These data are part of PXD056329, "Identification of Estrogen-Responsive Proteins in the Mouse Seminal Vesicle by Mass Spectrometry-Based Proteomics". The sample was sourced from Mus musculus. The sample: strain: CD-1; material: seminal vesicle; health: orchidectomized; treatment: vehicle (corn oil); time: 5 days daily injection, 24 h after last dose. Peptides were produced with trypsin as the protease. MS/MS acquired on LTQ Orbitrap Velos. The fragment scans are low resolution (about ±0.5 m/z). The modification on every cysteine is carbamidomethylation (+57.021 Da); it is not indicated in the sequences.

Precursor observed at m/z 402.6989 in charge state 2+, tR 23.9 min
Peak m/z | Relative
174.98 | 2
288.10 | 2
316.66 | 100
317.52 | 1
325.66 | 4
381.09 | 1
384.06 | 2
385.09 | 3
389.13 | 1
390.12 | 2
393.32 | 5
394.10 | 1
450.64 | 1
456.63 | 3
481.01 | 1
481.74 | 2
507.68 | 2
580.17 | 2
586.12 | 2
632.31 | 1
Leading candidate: no peptide assigned